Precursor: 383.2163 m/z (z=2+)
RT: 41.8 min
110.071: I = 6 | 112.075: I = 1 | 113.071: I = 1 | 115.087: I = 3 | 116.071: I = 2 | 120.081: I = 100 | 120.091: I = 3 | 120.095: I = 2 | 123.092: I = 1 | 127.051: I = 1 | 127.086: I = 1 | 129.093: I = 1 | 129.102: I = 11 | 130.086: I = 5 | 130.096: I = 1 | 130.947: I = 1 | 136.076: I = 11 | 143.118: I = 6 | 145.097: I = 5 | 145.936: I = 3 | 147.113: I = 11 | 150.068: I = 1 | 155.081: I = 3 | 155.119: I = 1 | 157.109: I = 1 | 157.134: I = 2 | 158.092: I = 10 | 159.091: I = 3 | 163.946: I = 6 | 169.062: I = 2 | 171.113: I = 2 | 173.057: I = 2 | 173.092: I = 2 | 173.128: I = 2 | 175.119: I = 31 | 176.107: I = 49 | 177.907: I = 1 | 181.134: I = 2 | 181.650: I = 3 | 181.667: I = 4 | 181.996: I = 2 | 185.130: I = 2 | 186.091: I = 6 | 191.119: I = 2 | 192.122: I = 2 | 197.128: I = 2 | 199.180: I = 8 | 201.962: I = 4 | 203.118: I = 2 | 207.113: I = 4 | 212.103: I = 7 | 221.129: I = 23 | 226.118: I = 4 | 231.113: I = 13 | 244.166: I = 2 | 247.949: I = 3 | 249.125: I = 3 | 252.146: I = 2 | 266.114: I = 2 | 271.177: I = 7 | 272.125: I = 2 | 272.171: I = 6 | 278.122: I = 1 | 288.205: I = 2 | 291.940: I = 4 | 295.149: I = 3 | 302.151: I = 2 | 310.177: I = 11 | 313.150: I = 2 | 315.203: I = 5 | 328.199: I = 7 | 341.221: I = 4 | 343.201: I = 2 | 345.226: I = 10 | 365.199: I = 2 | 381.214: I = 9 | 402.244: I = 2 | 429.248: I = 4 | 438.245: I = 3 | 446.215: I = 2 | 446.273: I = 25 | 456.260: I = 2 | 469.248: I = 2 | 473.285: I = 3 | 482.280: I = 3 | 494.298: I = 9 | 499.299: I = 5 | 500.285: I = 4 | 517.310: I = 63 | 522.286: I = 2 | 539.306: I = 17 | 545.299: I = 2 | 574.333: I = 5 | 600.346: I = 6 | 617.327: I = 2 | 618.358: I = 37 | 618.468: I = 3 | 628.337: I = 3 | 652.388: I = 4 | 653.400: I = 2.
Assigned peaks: {"175.119": "y(1) +R", "288.205": "y(2) +I", "345.226": "y(3) +G", "446.273": "y(4) +T", "517.310": "y(5) +A", "618.358": "y(6) +T", "249.125": "b(2) +FT", "157.109": "y(1)-18", "158.092": "y(1)-17", "271.177": "y(2)-17", "328.199": "y(3)-17", "429.248": "y(4)-17", "499.299": "y(5)-18", "500.285": "y(5)-17", "600.346": "y(6)-18", "231.113": "b(2)-18", "302.151": "b(3)-18", "221.129": "a(2)", "143.118": "int GI-28", "145.097": "int TA-28", "155.081": "int TA-18", "171.113": "int GI", "173.092": "int TA", "343.201": "int ATGI", "120.081": "immonium F"}
Peptide matches:
1. FTATGIR (99%)
Molecular formula: C34H56N10O10
Theoretical neutral mass: 764.4181 Da
Cleavages seen: 6 of 6
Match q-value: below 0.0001
Protein: FAD-containing monooxygenase EthA (ethA, P9WNF9)
Protein's organism: Mycobacterium tuberculosis
Precursor neutral mass: 764.418 Da
Order not shown by the fragments: none

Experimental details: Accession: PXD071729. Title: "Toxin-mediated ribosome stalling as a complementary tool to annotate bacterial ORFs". The sample derives from Mycobacterium tuberculosis H37Rv. The digestion used trypsin. The instrument in this experiment was Orbitrap Eclipse.